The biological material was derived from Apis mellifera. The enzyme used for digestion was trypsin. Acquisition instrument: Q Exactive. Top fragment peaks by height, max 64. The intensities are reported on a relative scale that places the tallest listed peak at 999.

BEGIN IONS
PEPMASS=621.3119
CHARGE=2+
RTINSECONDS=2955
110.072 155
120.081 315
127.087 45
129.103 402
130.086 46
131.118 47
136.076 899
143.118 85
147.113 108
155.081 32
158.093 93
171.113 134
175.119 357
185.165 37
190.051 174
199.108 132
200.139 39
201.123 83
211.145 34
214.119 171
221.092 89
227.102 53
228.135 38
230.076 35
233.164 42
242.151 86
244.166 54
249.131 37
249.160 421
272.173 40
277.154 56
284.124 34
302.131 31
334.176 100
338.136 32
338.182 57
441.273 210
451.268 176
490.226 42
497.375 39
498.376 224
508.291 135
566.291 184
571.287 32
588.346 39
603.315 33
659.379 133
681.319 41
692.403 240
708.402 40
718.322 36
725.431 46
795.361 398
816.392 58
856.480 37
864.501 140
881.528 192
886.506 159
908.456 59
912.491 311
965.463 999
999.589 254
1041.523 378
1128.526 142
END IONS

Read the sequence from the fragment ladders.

The neutral mass calculated from the precursor m/z 621.3119 and charge 2+ is 1240.609 Da.

y fragments, read from the C-terminus, starting with one water and one proton (19.018):
y1 175.119: +156.101 = R
y2 338.182: +163.063 = Y
y3 451.268: +113.086 = L/I
y4 566.291: +115.023 = D
y5 681.319: +115.028 = D
y6 795.361: +114.042 = N
y7 908.456: +113.095 = L/I
y8 965.463: +57.007 = G
y9 1128.526: +163.063 = Y
Between the last y ion and the whole peptide (MH+): 113.09 = L/I

Beginning at a proton (1.007), read the b ions from the N-terminus:
b2 277.154: +276.147 = maybe L/I + Y; order not shown
b3 334.176: +57.022 = G

Peptide matched to the spectrum: LYGINDDLYR, computed mass 1240.609 Da. The mass differences alone cannot distinguish L from I.

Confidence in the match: 0.99
Annotated peaks: 965.463 [y8] | 136.076 [Imm-Y] | 249.160 [a2] | 795.361 [y6] | 175.119 [y1] | 566.291 [y4] | 451.268 [y3] | 1128.526 [y9] | 171.113 [internal GI] | 334.176 [b3] | 158.093 [y1-NH3] | 221.092 [internal YG] | 143.118 [internal GI-CO] | 908.456 [y7] | 338.182 [y2] | 277.154 [b2] | 681.319 [y5] | 200.139 [internal IN-CO] | 228.135 [internal IN] | 230.076 [internal ND]